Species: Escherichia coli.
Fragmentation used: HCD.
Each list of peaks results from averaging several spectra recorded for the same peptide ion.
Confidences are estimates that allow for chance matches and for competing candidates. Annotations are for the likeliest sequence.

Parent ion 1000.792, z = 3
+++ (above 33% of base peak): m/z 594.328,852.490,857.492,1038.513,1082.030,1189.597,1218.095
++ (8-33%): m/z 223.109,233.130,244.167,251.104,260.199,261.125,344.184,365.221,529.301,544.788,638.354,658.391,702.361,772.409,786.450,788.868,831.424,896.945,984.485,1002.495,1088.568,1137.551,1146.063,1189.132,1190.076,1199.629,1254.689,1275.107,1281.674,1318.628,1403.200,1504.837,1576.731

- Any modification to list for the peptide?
  Modifications to report: none.

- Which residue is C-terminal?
  The residue is lysine (K).

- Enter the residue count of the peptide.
  Residue count: 26.

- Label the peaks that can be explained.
  260.20 is y2 +LK, 638.35 is y11(2+), 831.42 is y14(2+) +EEQ, 896.95 is y15(2+) +M, 1038.51 is y17(2+) +PW, 1082.03 is y18(2+) +S, 1146.06 is y19(2+) +Q, 1218.10 is y21(2+) +GS, 1275.11 is y22(2+) +N, 1318.63 is y23(2+) +S, 251.10 is b2 +YS, 1137.55 is y19-NH3(2+), 223.11 is a2

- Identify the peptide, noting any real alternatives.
  YSNSNGSQSPWMEEQIRDAWGSMVLK (99%)

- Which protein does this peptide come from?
  Protein SopA (sopA, P62556), residues 304 to 329.